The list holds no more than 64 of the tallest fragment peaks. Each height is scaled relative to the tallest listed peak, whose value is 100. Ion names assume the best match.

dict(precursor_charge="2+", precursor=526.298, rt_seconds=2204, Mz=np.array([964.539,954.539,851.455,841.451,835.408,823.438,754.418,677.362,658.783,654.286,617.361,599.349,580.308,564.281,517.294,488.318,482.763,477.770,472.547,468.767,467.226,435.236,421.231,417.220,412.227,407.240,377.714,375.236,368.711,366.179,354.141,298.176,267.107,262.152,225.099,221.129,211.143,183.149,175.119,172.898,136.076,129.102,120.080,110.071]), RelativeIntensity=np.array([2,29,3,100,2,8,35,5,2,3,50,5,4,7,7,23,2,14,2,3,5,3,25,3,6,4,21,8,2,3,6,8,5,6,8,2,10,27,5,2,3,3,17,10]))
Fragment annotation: y1 (175.119); y2 (262.152); y3 (375.236); y4 (488.318); y5 (617.361); y6 (754.418); y6^2 (377.714); y7 (841.451); y7^2 (421.231); y8 (954.539); y8^2 (477.770); b2 (211.143); b3 (298.176); b4 (435.236); b5 (564.281); b6 (677.362); y5-H2O (599.349); y6-H2O^2 (368.711); y7-H2O (823.438); y7-H2O^2 (412.227); y8-H2O^2 (468.767); b4-H2O (417.220); a2 (183.149); a4 (407.240); parent-H2O^2 (517.294); internal-SH (225.099); internal-HE (267.107); internal-SHE (354.141); internal-LSHE (467.226); imm. H (110.071)
Shortlist:
- PLSHEIISR | 99%
Share of listed intensity explained: 90% | Order taken from the database: none

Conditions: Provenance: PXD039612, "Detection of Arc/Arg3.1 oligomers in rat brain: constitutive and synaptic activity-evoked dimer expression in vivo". Organism: Rattus norvegicus. The proteins had been digested by trypsin. Instrument: Orbitrap Exploris 480 (fragmentation by HCD).